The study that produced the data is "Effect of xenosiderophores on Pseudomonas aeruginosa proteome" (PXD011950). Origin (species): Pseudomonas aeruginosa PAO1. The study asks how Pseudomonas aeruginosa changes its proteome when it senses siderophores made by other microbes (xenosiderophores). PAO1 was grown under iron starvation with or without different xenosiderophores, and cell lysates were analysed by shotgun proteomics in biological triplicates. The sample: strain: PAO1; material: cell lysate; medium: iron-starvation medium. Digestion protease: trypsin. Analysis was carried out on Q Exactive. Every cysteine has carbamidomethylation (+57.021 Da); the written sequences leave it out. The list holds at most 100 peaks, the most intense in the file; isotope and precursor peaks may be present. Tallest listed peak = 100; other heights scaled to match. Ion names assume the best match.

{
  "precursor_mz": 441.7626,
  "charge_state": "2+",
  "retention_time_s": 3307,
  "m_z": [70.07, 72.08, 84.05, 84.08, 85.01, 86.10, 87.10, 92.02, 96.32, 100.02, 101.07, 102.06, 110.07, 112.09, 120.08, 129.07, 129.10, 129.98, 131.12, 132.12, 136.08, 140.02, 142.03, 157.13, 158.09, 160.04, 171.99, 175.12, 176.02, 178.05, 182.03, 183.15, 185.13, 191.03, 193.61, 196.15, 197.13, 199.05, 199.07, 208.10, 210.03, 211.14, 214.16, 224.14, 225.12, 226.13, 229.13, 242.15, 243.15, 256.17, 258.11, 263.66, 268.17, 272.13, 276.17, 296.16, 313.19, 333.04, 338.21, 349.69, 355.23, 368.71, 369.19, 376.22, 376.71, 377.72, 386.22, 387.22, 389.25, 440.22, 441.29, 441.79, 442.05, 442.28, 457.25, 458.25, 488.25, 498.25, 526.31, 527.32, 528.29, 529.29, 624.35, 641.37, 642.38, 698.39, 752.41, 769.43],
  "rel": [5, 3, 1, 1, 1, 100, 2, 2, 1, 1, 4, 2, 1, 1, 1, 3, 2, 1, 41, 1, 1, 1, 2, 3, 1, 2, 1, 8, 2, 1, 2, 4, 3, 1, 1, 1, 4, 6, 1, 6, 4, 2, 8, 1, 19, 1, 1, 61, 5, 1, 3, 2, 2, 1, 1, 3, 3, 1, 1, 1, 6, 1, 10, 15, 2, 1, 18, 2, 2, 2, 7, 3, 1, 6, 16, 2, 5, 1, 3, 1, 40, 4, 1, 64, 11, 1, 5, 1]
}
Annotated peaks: y1 = 175.12, y3 = 386.22, y4 = 457.25, y4++ = 229.13, y5 = 528.29, y6 = 641.37, y7 = 769.43, b2 = 242.15, b3 = 355.23, y1-NH3 = 158.09, y2-NH3 = 272.13, y3-NH3 = 369.19, y6-NH3 = 624.35, y7-NH3 = 752.41, b2-H2O = 224.14, b2-NH3 = 225.12, b3-NH3 = 338.21, a2 = 214.16, int(LA-CO) = 157.13, int(LA) = 185.13, int(LAA) = 256.17, int(QLA) = 313.19, imm(P) = 70.07, imm(Q-NH3) = 84.05, imm(L/I) = 86.10, imm(Q) = 101.07, imm(R-NH3) = 112.09, imm(L/I) isotope = 87.10, b2-NH3 isotope = 226.13, b2 isotope = 243.15, y3 isotope = 387.22, y4 isotope = 458.25, y5 isotope = 529.29, y6 isotope = 642.38
Possible sequences:
1. LQLAAPNR [very strong, 99%]
Mods: none
Chemical formula: C38H67N13O11
Calculated monoisotopic mass: 881.5083 Da
Error: +2.7 ppm
Bonds covered: 6 of 7